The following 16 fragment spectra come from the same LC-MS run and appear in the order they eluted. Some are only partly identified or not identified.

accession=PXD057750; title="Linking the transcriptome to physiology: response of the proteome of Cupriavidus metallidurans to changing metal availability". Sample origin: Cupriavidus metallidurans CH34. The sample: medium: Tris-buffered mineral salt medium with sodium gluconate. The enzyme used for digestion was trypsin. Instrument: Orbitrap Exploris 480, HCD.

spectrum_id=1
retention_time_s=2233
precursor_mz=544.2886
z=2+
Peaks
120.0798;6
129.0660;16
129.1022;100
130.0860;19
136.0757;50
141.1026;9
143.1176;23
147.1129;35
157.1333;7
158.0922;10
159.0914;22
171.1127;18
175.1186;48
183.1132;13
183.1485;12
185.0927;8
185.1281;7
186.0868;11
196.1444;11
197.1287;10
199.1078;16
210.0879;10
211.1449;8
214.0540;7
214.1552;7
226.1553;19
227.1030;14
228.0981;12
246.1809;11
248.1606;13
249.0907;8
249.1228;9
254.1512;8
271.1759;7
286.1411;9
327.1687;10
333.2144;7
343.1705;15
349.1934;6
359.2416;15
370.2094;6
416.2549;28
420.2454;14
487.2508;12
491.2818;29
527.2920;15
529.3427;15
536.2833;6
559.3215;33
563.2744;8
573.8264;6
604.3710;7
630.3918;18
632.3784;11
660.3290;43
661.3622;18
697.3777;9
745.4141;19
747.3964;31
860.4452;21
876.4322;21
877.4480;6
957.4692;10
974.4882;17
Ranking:
1) INDN[Deamidated]TLAVAR [confident]
Marked peaks: 158.09 -> y1-NH3, 175.12 -> y1, 529.34 -> y5, 630.39 -> y6, 745.41 -> y7, 860.45 -> y8, 957.47 -> y9-NH3, 974.49 -> y9

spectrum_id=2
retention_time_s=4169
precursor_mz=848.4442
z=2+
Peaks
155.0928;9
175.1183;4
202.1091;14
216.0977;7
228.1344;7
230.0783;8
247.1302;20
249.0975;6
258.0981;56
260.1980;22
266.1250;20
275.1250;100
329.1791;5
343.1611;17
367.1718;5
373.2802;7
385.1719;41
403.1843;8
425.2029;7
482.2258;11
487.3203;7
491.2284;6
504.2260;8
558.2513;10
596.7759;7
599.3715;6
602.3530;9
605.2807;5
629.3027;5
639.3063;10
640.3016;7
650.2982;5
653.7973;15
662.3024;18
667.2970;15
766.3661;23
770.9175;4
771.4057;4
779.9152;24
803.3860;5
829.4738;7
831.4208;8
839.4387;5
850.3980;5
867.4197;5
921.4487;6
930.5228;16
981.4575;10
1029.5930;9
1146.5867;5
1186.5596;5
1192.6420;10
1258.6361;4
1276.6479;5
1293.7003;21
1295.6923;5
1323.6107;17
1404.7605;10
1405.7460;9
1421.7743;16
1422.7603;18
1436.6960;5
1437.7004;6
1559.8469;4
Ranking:
1) HHQTYVTNLN[Deamidated]NLIK [likely]
2) HHQTYVTNLNN[Deamidated]LIK [unlikely]
Marked peaks, taking the likeliest candidate: 216.10 -> int(TN), 228.13 -> int(NL), 230.08 -> int(N[Deamidated]N), 247.13 -> a2, 260.20 -> y2, 266.13 -> int(HQ), 275.13 -> b2, 329.18 -> int(TNL), 343.16 -> int(NLN[Deamidated]), 367.17 -> int(HQT), 373.28 -> y3, 385.17 -> b3-H2O, 403.18 -> b3, 425.20 -> b7-H2O(2+), 482.23 -> b8-H2O(2+), 487.32 -> y4, 491.23 -> b8(2+), 504.23 -> b4, 596.78 -> b10-NH3(2+), 602.35 -> y5, 605.28 -> b10(2+), 653.80 -> b11-NH3(2+), 662.30 -> b11(2+), 667.30 -> b5, 766.37 -> b6, 770.92 -> y13-H2O(2+), 771.41 -> y13-NH3(2+), 779.92 -> y13(2+), 829.47 -> y7, 839.44 -> p-H2O(2+), 850.40 -> b7-NH3, 867.42 -> b7, 930.52 -> y8, 981.46 -> b8, 1029.59 -> y9, 1192.64 -> y10, 1293.70 -> y11, 1323.61 -> b11, 1404.76 -> y12-NH3, 1421.77 -> y12, 1436.70 -> b12, 1437.70 -> b12 M+1

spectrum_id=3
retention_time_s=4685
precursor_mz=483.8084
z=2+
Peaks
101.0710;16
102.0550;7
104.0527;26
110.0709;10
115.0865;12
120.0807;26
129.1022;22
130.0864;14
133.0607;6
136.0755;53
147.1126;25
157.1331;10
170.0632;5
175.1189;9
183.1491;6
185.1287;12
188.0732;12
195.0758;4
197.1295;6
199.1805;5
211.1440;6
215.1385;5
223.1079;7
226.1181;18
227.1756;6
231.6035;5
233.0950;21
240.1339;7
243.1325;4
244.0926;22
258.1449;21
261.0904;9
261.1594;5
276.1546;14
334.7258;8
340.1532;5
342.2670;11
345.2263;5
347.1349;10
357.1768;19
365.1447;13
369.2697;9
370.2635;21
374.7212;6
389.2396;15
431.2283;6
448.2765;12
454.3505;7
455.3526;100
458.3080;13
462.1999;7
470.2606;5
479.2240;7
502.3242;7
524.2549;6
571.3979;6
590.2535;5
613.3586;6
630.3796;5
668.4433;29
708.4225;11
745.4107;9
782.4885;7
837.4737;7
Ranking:
1) LANPILIGR [probable]
Marked peaks: 157.13 -> a2, 175.12 -> y1, 185.13 -> b2, 334.73 -> y6(2+), 345.23 -> y3, 458.31 -> y4, 571.40 -> y5, 668.44 -> y6, 782.49 -> y7

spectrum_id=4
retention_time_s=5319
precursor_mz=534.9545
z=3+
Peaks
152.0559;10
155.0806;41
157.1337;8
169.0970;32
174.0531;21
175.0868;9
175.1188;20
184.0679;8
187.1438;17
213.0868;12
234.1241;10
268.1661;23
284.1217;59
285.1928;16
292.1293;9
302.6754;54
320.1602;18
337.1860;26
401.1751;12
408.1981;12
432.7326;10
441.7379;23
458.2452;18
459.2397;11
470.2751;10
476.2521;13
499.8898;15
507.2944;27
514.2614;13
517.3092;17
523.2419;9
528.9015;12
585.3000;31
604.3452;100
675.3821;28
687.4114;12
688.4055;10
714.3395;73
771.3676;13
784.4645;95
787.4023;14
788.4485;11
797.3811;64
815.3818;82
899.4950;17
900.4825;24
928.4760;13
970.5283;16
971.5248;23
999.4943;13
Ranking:
1) DREIAETLAPGLW[Trp->Kynurenin]K [probable]
Marked peaks: 155.08 -> int(PG), 169.10 -> y2(2+), 268.17 -> int(PGL), 302.68 -> y5(2+), 320.16 -> y2-NH3, 337.19 -> y2, 401.18 -> b3, 408.20 -> b7(2+), 470.28 -> int(REIA), 507.29 -> y4, 514.26 -> b4, 585.30 -> b5, 604.35 -> y5, 675.38 -> y6, 714.34 -> b6, 797.38 -> b7-H2O, 815.38 -> b7, 900.48 -> a8, 928.48 -> b8

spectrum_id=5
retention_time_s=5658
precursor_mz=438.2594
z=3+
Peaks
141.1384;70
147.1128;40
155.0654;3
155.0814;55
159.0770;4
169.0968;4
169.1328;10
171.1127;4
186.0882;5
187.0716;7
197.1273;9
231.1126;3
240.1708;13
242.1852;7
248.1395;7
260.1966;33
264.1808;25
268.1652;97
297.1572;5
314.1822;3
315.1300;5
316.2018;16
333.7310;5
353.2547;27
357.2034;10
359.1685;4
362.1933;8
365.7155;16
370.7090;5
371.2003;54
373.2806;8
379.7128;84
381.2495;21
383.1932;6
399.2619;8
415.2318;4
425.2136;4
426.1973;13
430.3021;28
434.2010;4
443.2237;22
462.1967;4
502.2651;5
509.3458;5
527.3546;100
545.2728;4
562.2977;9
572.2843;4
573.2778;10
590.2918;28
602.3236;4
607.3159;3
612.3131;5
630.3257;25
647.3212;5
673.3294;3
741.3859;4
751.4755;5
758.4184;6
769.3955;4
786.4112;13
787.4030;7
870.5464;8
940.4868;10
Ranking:
1) KGAGEFT[Dehydrated]LPGLLK [probable]
Marked peaks: 147.11 -> y1, 169.10 -> b2-NH3, 186.09 -> int(GAG), 242.19 -> y2-H2O, 260.20 -> y2, 264.18 -> y5(2+), 268.17 -> int(LPG), 297.16 -> b4-NH3, 314.18 -> b4, 315.13 -> int(GAGE), 373.28 -> y3, 381.25 -> int(LPGL), 415.23 -> a5, 425.21 -> b5-H2O, 426.20 -> b5-NH3, 430.30 -> y4, 443.22 -> b5, 527.35 -> y5, 562.30 -> a6, 572.28 -> b6-H2O, 590.29 -> b6, 673.33 -> b7, 758.42 -> a8, 786.41 -> b8, 870.55 -> y8, 940.49 -> b10

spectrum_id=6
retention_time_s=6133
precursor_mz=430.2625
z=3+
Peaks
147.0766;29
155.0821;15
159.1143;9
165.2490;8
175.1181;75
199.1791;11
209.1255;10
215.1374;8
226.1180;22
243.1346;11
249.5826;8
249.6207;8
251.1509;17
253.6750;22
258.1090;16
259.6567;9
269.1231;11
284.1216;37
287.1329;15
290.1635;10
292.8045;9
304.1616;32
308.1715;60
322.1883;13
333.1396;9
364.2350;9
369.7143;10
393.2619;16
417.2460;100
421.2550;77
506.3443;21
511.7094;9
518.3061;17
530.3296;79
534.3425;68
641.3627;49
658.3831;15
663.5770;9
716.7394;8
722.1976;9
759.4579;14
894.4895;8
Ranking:
1) GLHLLPQILER [confident]
Marked peaks: 175.12 -> y1, 209.13 -> y3(2+), 215.14 -> int(LE-CO), 226.12 -> int(PQ), 243.13 -> int(LE), 251.15 -> int(LH), 287.13 -> y2-NH3, 290.16 -> b3-H2O, 304.16 -> y2, 308.17 -> b3, 364.24 -> int(LHL), 369.71 -> y6-NH3(2+), 393.26 -> a4, 417.25 -> y3, 421.26 -> b4, 506.34 -> a5, 530.33 -> y4, 534.34 -> b5, 641.36 -> y5-NH3, 658.38 -> y5, 759.46 -> b7

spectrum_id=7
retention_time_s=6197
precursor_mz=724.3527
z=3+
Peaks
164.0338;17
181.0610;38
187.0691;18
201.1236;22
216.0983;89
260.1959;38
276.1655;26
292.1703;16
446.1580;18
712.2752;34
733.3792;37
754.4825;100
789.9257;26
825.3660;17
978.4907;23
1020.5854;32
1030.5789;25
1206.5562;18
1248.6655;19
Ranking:
1) SQDN[Deamidated]FLGC[Carbamidomethyl]EVHEPGVGALLK [probable]
Marked peaks: 216.10 -> b2, 260.20 -> y2, 446.16 -> b4, 733.38 -> y14(2+), 754.48 -> y8, 789.93 -> y15(2+), 978.49 -> y18(2+), 1020.59 -> y10

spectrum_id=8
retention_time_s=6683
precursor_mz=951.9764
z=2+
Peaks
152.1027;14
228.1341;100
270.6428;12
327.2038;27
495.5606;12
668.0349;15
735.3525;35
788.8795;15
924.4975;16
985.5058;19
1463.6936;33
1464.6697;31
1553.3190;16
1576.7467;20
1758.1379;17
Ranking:
1) GAVVLGEYEHISEGDTVK [probable]
Marked peaks: 228.13 -> b3, 327.20 -> b4, 735.35 -> y7, 788.88 -> y14(2+), 985.51 -> y9, 1576.75 -> y14

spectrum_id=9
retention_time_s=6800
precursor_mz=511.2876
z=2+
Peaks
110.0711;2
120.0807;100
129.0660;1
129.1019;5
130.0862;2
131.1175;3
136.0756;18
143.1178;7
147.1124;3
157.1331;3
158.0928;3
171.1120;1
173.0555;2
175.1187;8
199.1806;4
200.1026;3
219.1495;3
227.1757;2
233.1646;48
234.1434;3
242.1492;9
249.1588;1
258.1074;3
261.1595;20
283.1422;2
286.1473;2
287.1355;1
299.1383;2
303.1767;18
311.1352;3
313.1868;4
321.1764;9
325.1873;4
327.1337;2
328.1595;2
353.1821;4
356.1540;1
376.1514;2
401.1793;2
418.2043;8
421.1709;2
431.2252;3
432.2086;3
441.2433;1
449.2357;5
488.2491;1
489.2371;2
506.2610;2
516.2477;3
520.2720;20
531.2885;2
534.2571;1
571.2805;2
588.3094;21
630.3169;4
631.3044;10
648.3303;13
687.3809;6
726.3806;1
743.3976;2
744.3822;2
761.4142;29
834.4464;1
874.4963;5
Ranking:
1) FLLQAQSSK [confident]
Marked peaks: 120.08 -> imm(F), 129.10 -> y1-H2O, 130.09 -> y1-NH3, 147.11 -> y1, 199.18 -> int(LL-CO), 200.10 -> int(QA), 227.18 -> int(LL), 233.16 -> a2, 234.14 -> y2, 242.15 -> int(LQ), 261.16 -> b2, 287.14 -> int(AQS), 313.19 -> int(LQA), 321.18 -> y3, 328.16 -> int(QAQ), 431.23 -> y4-H2O, 432.21 -> y4-NH3, 441.24 -> int(LQAQ), 449.24 -> y4, 520.27 -> y5, 630.32 -> y6-H2O, 631.30 -> y6-NH3, 648.33 -> y6, 743.40 -> y7-H2O, 744.38 -> y7-NH3, 761.41 -> y7, 874.50 -> y8

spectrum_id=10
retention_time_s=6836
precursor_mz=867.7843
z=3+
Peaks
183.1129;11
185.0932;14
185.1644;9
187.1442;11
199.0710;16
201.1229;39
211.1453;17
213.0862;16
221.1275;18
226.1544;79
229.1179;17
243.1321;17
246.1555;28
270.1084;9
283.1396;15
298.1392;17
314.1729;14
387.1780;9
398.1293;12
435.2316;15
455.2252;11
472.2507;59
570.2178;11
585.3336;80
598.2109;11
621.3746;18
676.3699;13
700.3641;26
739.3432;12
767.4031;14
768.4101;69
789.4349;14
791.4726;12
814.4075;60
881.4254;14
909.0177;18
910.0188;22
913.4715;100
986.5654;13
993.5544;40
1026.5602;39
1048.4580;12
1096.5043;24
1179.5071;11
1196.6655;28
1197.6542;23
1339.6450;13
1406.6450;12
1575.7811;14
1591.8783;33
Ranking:
1) GGGN[Deamidated]EEAPAPKPNALGLIVNDIPEAR selected as M+1 [likely]
2) GGGNEEAPAPKPN[Deamidated]ALGLIVNDIPEAR selected as M+1 [unlikely]
Marked peaks, taking the likeliest candidate: 201.12 -> int(DI-CO), 211.15 -> int(IP), 226.15 -> int(PK), 229.12 -> int(DI), 246.16 -> y2, 283.14 -> int(PNA), 298.14 -> int(EAP), 398.13 -> b5-H2O, 455.23 -> y4-NH3, 472.25 -> y4, 585.33 -> y5, 598.21 -> b7-H2O, 621.37 -> int(PKPNAL), 700.36 -> y6, 814.41 -> y7, 909.02 -> y17(2+), 913.47 -> y8, 1026.56 -> y9, 1196.67 -> y11, 1591.88 -> y15

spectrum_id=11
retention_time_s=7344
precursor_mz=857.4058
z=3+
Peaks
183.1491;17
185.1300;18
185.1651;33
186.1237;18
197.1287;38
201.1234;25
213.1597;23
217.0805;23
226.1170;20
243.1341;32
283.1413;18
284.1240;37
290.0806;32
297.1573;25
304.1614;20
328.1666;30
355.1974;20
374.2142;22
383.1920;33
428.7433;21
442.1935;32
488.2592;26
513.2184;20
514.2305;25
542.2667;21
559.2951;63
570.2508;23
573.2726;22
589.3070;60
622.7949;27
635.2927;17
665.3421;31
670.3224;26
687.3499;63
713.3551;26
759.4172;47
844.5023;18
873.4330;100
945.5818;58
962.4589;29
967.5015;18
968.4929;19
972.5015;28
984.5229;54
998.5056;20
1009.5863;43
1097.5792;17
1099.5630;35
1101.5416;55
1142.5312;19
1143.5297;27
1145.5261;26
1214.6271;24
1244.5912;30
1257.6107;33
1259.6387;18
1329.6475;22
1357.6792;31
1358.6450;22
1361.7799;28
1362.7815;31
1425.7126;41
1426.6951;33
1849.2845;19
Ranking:
1) DAPVMVC[Carbamidomethyl]ELEPAGTDQPGIWVER selected as M+1 [confident]
Marked peaks: 226.12 -> int(PAG), 283.14 -> int(QPG), 284.12 -> b3, 304.16 -> y2, 328.17 -> int(PVM), 355.20 -> a4, 383.19 -> b4, 428.74 -> y7(2+), 442.19 -> int(TDQP), 514.23 -> b5, 570.25 -> int(PAGTDQ), 589.31 -> y4, 713.36 -> y13(2+), 759.42 -> y6, 967.50 -> y8-NH3, 984.52 -> y8, 1099.56 -> y9, 1143.53 -> y20(2+), 1257.61 -> y11, 1425.71 -> y13

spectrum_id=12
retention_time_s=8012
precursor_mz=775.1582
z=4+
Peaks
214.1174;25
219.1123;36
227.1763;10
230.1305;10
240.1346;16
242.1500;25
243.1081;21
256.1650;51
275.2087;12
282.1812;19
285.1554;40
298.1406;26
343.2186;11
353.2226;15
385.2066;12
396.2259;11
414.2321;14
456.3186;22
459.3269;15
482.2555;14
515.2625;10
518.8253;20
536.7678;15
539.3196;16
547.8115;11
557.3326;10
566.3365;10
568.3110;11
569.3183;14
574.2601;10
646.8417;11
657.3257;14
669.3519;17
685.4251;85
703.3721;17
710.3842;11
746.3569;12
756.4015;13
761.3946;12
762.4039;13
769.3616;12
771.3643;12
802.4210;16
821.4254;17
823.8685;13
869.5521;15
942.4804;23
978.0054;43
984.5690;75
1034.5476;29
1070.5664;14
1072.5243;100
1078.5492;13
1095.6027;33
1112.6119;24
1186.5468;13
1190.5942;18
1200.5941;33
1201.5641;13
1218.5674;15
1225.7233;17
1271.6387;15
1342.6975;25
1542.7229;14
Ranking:
1) AFGGQVSTFGGHAWDAGLLLQN[Deamidated]AIPEALKK [probable]
Marked peaks: 219.11 -> b2, 242.15 -> int(AGL), 243.11 -> int(GGQ), 275.21 -> y2, 282.18 -> int(AIP), 285.16 -> int(GQV), 298.14 -> int(PEA), 343.22 -> y6(2+), 459.33 -> y4, 539.32 -> int(PEALK), 547.81 -> y10-H2O(2+), 685.43 -> y6, 823.87 -> b17(2+), 869.55 -> y8, 984.57 -> y9, 1095.60 -> y10-NH3, 1112.61 -> y10, 1225.72 -> y11

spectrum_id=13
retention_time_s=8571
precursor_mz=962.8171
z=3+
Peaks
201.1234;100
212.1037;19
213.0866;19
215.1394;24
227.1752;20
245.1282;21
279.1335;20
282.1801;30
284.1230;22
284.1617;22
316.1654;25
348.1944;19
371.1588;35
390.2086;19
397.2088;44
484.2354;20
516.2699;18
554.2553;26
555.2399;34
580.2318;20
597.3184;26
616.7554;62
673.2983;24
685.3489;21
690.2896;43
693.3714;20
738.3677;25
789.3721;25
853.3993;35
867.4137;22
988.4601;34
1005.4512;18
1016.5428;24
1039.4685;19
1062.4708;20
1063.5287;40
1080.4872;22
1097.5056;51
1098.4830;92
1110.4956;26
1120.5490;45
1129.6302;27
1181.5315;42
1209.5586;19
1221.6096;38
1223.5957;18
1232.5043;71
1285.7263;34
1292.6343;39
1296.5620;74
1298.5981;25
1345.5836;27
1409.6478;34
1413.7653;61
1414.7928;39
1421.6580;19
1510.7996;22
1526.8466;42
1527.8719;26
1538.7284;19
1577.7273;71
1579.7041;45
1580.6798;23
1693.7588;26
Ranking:
1) ENNTLLIIPN[Deamidated]AGVDEATGPLC[Carbamidomethyl]GSNIFR [probable]
Marked peaks: 554.26 -> b5-H2O, 555.24 -> b5-NH3, 685.35 -> b6, 693.37 -> y6, 853.40 -> y7, 988.46 -> y19(2+), 1063.53 -> y9, 1120.55 -> y10, 1221.61 -> y11, 1292.63 -> y12, 1421.66 -> y13

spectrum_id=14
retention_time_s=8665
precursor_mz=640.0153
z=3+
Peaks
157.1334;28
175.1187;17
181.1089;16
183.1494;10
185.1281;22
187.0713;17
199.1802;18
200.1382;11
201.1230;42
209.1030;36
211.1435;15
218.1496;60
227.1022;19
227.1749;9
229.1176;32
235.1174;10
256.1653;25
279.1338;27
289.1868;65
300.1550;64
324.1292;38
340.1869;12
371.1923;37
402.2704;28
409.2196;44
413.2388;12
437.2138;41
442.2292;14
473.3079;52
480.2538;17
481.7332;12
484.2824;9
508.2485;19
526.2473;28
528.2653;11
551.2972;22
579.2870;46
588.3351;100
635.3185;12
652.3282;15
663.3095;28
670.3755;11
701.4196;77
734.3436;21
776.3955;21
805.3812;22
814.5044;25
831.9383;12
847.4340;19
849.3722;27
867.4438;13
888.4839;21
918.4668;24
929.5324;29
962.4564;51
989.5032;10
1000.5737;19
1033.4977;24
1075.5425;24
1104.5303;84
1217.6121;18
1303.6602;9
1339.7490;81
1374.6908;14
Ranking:
1) AALDAHPELADLLN[Deamidated]ALAAK [confident]
Marked peaks: 157.13 -> int(AL-CO), 181.11 -> int(AH-CO), 185.13 -> int(AL), 187.07 -> int(DA), 199.18 -> int(LL-CO), 200.14 -> y2-H2O, 201.12 -> y2-NH3, 209.10 -> int(AH), 218.15 -> y2, 227.10 -> int(PE), 227.17 -> int(LL), 229.12 -> int(LD), 235.12 -> int(HP), 256.17 -> b3, 289.19 -> y3, 300.16 -> int(ALD), 324.13 -> int(DAH), 340.19 -> int(PEL), 371.19 -> b4, 402.27 -> y4, 413.24 -> int(LADL), 437.21 -> int(LDAH), 442.23 -> b5, 473.31 -> y5, 526.25 -> int(PELAD), 551.30 -> a6, 579.29 -> b6, 588.34 -> y6, 670.38 -> y13(2+), 701.42 -> y7, 805.38 -> b8, 814.50 -> y8, 831.94 -> y16(2+), 888.48 -> y17(2+), 918.47 -> b9, 929.53 -> y9, 989.50 -> b10, 1000.57 -> y10, 1104.53 -> b11, 1217.61 -> b12, 1339.75 -> y13

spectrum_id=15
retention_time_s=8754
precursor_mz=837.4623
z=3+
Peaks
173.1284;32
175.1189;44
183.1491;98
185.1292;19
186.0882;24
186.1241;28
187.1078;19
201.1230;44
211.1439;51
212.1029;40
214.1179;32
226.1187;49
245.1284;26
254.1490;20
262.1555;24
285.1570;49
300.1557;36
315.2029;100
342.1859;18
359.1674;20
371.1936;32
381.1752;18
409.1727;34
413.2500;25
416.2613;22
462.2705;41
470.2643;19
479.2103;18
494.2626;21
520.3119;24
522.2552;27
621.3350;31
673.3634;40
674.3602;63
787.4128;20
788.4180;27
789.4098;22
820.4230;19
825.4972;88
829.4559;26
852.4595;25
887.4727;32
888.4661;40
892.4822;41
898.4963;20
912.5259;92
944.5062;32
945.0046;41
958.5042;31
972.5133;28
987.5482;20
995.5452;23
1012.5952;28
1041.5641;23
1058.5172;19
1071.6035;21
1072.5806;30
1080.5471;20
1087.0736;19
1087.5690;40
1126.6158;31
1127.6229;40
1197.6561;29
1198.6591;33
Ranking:
1) LGELASVDLAAVTAADVSPQAIALGR selected as M+2 [probable]
Marked peaks: 175.12 -> y1, 300.16 -> b3, 413.25 -> y8(2+), 416.26 -> y4, 825.50 -> y8, 898.50 -> b9, 912.53 -> y9, 1126.62 -> y11, 1127.62 -> y11 M+1, 1197.66 -> y12, 1198.66 -> y12 M+1

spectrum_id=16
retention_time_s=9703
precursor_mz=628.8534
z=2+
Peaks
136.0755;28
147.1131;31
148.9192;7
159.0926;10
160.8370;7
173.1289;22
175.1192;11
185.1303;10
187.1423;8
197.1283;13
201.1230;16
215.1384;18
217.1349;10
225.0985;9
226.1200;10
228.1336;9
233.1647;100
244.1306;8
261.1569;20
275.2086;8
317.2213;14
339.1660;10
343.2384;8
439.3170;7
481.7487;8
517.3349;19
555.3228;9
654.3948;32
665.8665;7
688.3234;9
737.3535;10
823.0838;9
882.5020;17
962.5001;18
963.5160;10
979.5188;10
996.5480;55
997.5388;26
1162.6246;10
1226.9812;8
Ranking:
1) FINDIHSLGLK [confident]
Marked peaks: 147.11 -> y1, 173.13 -> int(SL-CO), 201.12 -> int(SL), 225.10 -> int(HS), 228.13 -> int(IN), 233.16 -> a2, 261.16 -> b2, 317.22 -> y3, 517.33 -> y5, 555.32 -> y10(2+), 654.39 -> y6, 882.50 -> y8, 996.55 -> y9